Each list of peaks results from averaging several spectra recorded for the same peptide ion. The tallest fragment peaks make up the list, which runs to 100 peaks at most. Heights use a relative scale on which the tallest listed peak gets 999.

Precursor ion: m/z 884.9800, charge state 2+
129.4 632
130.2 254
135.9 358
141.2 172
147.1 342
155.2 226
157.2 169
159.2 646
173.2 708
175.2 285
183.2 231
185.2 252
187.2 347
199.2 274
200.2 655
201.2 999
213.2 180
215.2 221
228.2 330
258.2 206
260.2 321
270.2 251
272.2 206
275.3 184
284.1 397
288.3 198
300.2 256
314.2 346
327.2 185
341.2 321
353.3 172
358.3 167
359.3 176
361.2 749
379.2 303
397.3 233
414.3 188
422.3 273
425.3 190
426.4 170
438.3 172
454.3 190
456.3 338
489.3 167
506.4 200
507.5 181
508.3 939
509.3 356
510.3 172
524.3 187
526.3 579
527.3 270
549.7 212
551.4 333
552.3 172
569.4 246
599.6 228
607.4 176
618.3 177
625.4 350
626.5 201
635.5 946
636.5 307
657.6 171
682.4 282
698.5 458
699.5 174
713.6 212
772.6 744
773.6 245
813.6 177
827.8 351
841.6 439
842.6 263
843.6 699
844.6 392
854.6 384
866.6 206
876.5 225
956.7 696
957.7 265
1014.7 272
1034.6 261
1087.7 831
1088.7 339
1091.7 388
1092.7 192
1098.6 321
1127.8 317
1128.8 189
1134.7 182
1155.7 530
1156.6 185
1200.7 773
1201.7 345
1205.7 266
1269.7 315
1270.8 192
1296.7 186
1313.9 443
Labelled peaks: 635.5 [y5], 1087.7 [y9], 1200.7 [y10], 772.6 [y6], 173.2 [b2], 843.6 [y7], 956.7 [y8], 1313.9 [y11], 844.6 [y7 iso1], 827.8 [y15^2], 1201.7 [y10 iso1], 1088.7 [y9 iso1], 456.3 [b5], 551.4 [b6-18], 636.5 [y5 iso1], 175.2 [y1], 682.4 [b7], 957.7 [y8 iso1], 270.2 [b3], 569.4 [b6], 773.6 [y6 iso1], 155.2 [b2-18], 288.3 [y2], 425.3 [y3], 327.2 [b4], 1134.7 [b11], 813.6 [b8], 438.3 [b5-18], 657.6 [y11^2], 157.2 [y1-18]
Peptide call: DGPGELLMLAHPLHLR [99%]
Mods: none
Residues the ladder does not order: P12-L13

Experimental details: The sample derives from Zea mays. Fragmentation: HCD. MS2 resolution: low (0.5 m/z tolerance).